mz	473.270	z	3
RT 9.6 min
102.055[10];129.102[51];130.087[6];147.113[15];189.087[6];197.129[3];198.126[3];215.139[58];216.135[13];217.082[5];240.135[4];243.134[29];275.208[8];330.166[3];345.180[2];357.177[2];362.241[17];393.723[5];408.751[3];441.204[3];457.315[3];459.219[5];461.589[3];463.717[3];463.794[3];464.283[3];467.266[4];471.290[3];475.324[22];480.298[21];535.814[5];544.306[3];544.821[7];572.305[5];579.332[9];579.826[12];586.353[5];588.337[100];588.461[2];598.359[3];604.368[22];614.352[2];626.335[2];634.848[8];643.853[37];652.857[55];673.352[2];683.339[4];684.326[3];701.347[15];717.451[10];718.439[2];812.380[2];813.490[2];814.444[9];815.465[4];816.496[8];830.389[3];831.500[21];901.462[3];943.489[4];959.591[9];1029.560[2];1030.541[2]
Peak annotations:
* 147.113 = y1 +K
* 275.208 = y2 +K
* 362.241 = y3 +S
* 475.324 = y4 +I
* 604.368 = y5 +E
* 717.451 = y6 +I
* 831.500 = y7 +N
* 959.591 = y8 +K
* 480.298 = y8++
* 544.821 = y9++ +E
* 588.337 = y10++ +S
* 652.857 = y11++ +E
* 243.134 = b2 +LE
* 330.166 = b3 +S
* 701.347 = b6 +EKN
* 572.305 = b10++
* 129.102 = y1-H2O
* 130.087 = y1-NH3
* 457.315 = y4-H2O
* 586.353 = y5-H2O
* 813.490 = y7-H2O
* 471.290 = y8-H2O++
* 535.814 = y9-H2O++
* 579.332 = y10-H2O++
* 579.826 = y10-NH3++
* 643.853 = y11-H2O++
* 683.339 = b6-H2O
* 684.326 = b6-NH3
* 215.139 = a2
* 673.352 = a6
* 467.266 = precursor-H2O+++
* 189.087 = int ES-CO
* 198.126 = int SK-H2O
* 216.135 = int SK
* 217.082 = int ES
* 345.180 = int SEK
* 357.177 = int NIE
* 459.219 = int SEKN
* 102.055 = imm(E)
Proposed peptide: LESEKNIEISKK
Confidence: tentative
Other contenders: IESEKNIEISKK, tentative
These differ only by I and L, which have the same mass.
Neutral mass: 1416.788 Da

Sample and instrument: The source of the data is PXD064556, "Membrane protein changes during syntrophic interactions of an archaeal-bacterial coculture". Species in the dataset: Nitratidesulfovibrio vulgaris str. Hildenborough and Methanococcus maripaludis S2. Experimental condition: treatment: monoculture; material: whole cells; medium: CCMA medium, anaerobic, 37 °C; time: stationary phase. Digested with trypsin. Peptides were fragmented with HCD and the spectra were recorded on Orbitrap Exploris 480.